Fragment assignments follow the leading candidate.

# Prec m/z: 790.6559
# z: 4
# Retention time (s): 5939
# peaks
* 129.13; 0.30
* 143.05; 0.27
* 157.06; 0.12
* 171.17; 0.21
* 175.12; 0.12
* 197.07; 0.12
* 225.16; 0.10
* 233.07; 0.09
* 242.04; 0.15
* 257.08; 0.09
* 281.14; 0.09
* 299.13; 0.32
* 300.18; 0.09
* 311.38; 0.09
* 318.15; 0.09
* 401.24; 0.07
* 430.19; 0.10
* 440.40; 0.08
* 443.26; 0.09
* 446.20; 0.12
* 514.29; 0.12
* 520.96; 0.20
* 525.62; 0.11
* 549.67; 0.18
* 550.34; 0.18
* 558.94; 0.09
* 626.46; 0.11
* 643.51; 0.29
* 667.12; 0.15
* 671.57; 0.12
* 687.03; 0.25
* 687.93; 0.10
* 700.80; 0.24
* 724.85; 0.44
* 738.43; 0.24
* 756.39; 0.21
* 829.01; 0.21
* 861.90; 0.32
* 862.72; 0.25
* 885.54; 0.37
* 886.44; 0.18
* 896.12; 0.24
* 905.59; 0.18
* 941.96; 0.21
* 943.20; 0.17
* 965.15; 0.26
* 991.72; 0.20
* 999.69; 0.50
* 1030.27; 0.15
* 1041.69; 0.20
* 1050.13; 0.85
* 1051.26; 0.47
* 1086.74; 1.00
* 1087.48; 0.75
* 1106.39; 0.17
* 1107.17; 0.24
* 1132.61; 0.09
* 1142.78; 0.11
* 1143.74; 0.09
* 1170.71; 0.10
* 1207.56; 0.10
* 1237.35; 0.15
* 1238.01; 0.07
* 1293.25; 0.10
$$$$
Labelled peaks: y1+ at 175.12; y8++ at 520.96; y10++ at 667.12; y15++ at 896.12; y18++ at 1086.74; y18+++ at 724.85; y21++ at 1237.35; b2+ at 171.17; b3+ at 299.13; b4+ at 446.20; y1-H2O+ at 157.06; y2-NH3+ at 257.08; y6-H2O+ at 738.43; y7-H2O+ at 885.54; b3-H2O+ at 281.14; a2+ at 143.05; y5+ or y16+++ at 643.51; y6+ or b7-H2O+ at 756.39; b17-H2O++ or y23+++ at 905.59; y7-H2O+ M+1 at 886.44
Shortlist:
  GLQFIQSTIPFHGSQADYEHFLQQLVR - firm
Modified residues: none; Calculated mass: 3158.5938 Da; Intensity explained: 37%; Observed mass: 3158.594 Da; Residues whose order the peaks leave open: G1-L2, I5-Q6, S7-I9, P10-H12, G13-D17, Y18-E19, H20-V26

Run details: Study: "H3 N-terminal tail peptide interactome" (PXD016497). The sample was sourced from Xenopus laevis. Digest: trypsin. MS2 spectra: HCD, acquired on Orbitrap Fusion. The fragment scans are low resolution (about ±0.5 m/z).